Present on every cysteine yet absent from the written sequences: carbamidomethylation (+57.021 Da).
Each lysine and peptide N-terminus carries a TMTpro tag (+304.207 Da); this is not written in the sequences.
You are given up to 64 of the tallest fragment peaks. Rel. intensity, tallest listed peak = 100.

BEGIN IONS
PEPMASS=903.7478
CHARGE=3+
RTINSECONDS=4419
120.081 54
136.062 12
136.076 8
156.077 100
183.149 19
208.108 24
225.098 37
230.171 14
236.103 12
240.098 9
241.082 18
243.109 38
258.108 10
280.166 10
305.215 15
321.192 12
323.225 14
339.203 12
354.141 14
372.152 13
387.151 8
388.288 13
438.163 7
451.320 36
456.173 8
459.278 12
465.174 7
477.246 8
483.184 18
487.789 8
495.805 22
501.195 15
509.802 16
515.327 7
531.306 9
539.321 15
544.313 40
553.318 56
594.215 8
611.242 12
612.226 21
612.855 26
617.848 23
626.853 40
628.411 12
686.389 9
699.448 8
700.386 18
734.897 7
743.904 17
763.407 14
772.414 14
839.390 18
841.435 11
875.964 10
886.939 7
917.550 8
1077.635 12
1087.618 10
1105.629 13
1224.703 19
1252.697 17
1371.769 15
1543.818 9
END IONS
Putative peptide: RALASNTSFFSGCS(ph)PIQEESH, weak, 50%; alternatively RALASNTSFFS(ph)GCSPIQEESH, weak, 45%
Localization is not certain.
Protein's organism: Mus musculus
Measured neutral mass: 2708.222 Da
Matched peaks under the best match: y1 = 156.08 | y2 = 243.11 | y3 = 372.15 | y4 = 501.20 | y7 = 839.39 | y10^2 = 612.23 | b3^2 = 323.23 | b6 = 917.55 | b6^2 = 459.28 | b7^2 = 509.80 | b8 = 1105.63 | b8^2 = 553.32 | b9 = 1252.70 | b9^2 = 626.85 | b10^2 = 700.39 | b11^2 = 743.90 | b12 = 1543.82 | b12^2 = 772.41 | y2-H2O = 225.10 | y3-H2O = 354.14 | y4-H2O = 483.18 | y5-H2O = 611.24 | b2-NH3 = 515.33 | b3-NH3 = 628.41 | b4-NH3 = 699.45 | b8-H2O = 1087.62 | b8-H2O^2 = 544.31 | b9-H2O^2 = 617.85 | b11-H2O^2 = 734.90 | b12-H2O^2 = 763.41 | b14-H3PO4^2 = 886.94 | a8 = 1077.64 | a9 = 1224.70 | QE-H2O internal = 240.10 | QE internal = 258.11 | PIQ internal = 339.20 | QEE internal = 387.15 | F immonium = 120.08 | whole tag = 305.22

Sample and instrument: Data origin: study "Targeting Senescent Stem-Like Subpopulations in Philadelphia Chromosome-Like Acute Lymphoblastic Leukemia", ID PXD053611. Sampled organism(s): Mus musculus. Sample details: run type: fraction series; material: leukemia cells from xenograft; health: CRLF2-rearranged Ph-like B-cell acute lymphoblastic leukemia; treatment: ruxolitinib in vivo; extract: TiO2 phosphopeptide enrichment; mixed channels: ruxolitinib 0, 3, 7, 28, 56 days in two xenograft models; fraction: 12. The proteins had been digested by trypsin. Note that the data were acquired on Q Exactive HF with HCD fragmentation.